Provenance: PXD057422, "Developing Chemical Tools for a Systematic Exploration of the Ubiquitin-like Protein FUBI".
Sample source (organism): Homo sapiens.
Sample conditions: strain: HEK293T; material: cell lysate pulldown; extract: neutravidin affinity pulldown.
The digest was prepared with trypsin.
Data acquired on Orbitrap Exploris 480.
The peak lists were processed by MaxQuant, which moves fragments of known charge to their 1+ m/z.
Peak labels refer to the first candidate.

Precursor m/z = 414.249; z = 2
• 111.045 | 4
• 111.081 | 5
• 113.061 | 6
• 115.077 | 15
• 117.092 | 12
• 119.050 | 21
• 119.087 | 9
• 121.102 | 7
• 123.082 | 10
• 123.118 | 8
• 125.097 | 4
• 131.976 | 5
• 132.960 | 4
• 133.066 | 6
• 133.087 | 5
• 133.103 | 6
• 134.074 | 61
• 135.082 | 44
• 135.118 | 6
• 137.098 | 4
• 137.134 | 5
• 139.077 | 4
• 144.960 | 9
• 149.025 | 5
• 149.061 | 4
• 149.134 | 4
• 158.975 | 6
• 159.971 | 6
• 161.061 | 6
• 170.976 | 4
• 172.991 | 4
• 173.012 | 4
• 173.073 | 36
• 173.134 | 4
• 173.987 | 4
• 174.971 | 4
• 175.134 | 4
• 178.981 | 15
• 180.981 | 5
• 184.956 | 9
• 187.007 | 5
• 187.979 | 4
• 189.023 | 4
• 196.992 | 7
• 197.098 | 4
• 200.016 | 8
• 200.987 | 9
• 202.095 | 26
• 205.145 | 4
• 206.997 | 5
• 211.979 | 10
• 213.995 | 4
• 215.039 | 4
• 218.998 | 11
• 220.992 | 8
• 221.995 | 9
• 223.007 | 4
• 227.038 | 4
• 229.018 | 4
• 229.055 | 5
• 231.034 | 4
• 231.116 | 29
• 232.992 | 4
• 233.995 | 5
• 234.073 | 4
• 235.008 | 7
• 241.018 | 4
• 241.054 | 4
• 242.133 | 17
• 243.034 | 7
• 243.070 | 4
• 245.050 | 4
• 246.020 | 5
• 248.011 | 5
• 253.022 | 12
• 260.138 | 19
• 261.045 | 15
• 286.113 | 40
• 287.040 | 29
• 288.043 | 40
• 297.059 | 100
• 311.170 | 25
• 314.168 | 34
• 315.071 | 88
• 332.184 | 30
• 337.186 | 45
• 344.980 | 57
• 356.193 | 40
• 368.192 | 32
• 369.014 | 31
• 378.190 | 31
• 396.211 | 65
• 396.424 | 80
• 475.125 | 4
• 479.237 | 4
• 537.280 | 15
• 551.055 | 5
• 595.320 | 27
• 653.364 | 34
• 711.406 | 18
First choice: unassigned